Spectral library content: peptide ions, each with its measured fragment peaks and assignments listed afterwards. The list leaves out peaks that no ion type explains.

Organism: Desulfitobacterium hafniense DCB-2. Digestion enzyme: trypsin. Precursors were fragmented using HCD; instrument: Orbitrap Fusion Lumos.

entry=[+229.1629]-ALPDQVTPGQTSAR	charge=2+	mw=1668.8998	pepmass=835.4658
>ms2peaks
158.094 : 1166 <y1-NH3>
175.121 : 4648 <y1>
213.089 : 826 <int PD>
230.172 : 10000 <intact tag>
273.215 : 4526 <a1>
283.143 : 1974 <int PGQ>
301.210 : 9512 <b1>
341.149 : 2278 <int PDQ>
384.192 : 1041 <int TPGQ>
386.301 : 1892 <a2>
414.296 : 3677 <b2>
626.377 : 2035 <b4>
699.348 : 807 <y7-NH3>
716.375 : 1538 <y7>
754.437 : 1771 <b5>
817.424 : 847 <y8>
1044.552 : 2238 <y10>
1256.633 : 1174 <y12>
Estimated probability: 99%

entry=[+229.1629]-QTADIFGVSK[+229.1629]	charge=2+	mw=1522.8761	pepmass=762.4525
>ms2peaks
230.172 : 9674 <intact tag>
288.121 : 507 <int TAD>
330.237 : 2408 <a1>
358.232 : 3615 <b1>
376.279 : 1830 <y1>
431.286 : 677 <a2>
459.281 : 1602 <b2>
463.312 : 3388 <y2>
502.322 : 406 <a3>
530.318 : 953 <b3>
562.381 : 889 <y3>
619.403 : 2352 <y4>
628.319 : 414 <b4-NH3>
645.346 : 10000 <b4>
730.436 : 664 <a5>
758.431 : 2276 <b5>
766.472 : 2687 <y5>
877.505 : 473 <a6>
879.557 : 1913 <y6>
905.501 : 1511 <b6>
962.522 : 2551 <b7>
994.584 : 961 <y7>
1033.596 : 614 <a8>
1061.592 : 1031 <b8>
1065.622 : 710 <y8>
1166.668 : 1416 <y9>
Estimated probability: 99%